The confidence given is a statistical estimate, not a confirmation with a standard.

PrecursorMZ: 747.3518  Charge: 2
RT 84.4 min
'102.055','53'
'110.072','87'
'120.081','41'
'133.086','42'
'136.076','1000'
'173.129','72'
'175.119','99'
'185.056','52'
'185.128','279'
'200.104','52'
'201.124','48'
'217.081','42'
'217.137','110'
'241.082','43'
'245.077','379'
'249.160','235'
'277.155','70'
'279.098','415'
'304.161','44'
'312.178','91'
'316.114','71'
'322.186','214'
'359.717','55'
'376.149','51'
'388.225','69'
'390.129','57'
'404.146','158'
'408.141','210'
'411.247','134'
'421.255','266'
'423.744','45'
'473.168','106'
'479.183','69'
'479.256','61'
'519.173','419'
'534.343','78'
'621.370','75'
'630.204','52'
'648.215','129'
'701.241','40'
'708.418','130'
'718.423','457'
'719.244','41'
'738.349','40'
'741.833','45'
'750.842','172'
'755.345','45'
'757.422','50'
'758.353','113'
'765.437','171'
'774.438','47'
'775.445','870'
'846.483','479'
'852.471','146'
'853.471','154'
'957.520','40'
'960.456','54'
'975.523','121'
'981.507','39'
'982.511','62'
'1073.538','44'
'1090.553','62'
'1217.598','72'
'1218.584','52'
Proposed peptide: [-17.0265]-QEYDEAGPPIVHR (99%)
Modified residues: cyclisation to pyroglutamate on the N-terminus; Monoisotopic mass: 1492.6947 Da; Mass error: -3.8 ppm; Protein: Beta-actin-like protein 2 (ACTBL2, Q562R1); Location: 361-373; Species: Homo sapiens; Neutral mass: 1492.689 Da; Residues whose order the peaks leave open: Q1-E2, P9-I10
Annotation: 102.055 is Imm-E | 110.072 is Imm-H | 136.076 is Imm-Y | 175.119 is y1+ | 241.082 is b2+ | 312.178 is y2+ | 359.717 is y6++ | 376.149 is a3+ | 388.225 is y7++ | 404.146 is b3+ | 411.247 is y3+ | 423.744 is y8++ | 479.256 is y9-H2O++ | 519.173 is b4+ | 621.370 is y5+ | 630.204 is b5-H2O+ | 648.215 is b5+ | 701.241 is b6-H2O+ | 718.423 is y6+ | 719.244 is b6+ | 738.349 is prec-H2O++ | 775.445 is y7+ | 846.483 is y8+ | 957.520 is y9-H2O+ | 975.523 is y9+ | 1073.538 is y10-NH3+ | 1090.553 is y10+

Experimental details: The sample material stems from Homo sapiens. Conditions of this sample: material: cultured cells; method: SILAC triplex (light, medium, heavy), Q Exactive HCD DDA; mixed cell types: embryonic stem cells, embryonic stem cell-derived MSC, bone marrow-derived MSC; extract: chromatin-bound protein fraction; fraction: 2. Cleavage enzyme: trypsin. Which fragmentation method? HCD.